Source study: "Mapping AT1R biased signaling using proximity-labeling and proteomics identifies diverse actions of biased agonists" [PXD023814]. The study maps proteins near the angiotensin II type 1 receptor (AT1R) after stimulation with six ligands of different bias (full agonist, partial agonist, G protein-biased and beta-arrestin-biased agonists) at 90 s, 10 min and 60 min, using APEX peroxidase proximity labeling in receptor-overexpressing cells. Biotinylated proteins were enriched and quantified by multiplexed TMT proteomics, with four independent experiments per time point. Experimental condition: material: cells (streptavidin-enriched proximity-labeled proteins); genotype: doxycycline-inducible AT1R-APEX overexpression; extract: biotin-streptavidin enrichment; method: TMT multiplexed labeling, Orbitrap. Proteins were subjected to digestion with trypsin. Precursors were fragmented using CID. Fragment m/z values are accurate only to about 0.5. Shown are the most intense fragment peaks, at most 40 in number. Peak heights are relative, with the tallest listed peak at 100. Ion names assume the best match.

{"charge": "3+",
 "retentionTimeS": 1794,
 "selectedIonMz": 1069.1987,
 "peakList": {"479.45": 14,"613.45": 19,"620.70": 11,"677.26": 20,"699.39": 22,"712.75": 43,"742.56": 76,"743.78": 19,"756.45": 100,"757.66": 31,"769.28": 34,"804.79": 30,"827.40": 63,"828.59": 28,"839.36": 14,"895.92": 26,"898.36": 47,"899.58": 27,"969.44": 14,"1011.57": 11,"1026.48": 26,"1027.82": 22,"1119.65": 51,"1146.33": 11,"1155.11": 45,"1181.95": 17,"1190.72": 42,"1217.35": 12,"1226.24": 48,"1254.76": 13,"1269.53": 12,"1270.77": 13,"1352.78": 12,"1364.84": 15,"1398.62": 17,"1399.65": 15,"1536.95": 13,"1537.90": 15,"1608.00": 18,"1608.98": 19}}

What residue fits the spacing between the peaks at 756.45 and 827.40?
The gap amounts to 70.95; the matching residue is alanine (A) at residue mass 71.04.

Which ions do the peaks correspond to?
479.45 = y4+; 699.39 = y6+ +GY; 756.45 = y7+ +G; 827.40 = y8+ +A; 898.36 = y9+ +A; 969.44 = y10+ +A; 1026.48 = y11+ +G; 1269.53 = y13+ +DQ; 1398.62 = y14+ +E; 613.45 = b5+; 742.56 = b6+ +E; 1011.57 = b9+ +PTA; 1352.78 = b13+; 1536.95 = b15+ +AL; 769.28 = b15++; 1608.00 = b16+ +A; 804.79 = b16++; 828.59 = y8+ M+1; 1399.65 = y14+ M+1; 1537.90 = b15+ M+1; 1608.98 = b16+ M+1

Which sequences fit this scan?
- (+229.16)-GLAAAEPTANGGLALASIEDQGAAAGGYC(+57.02)GSR (very high)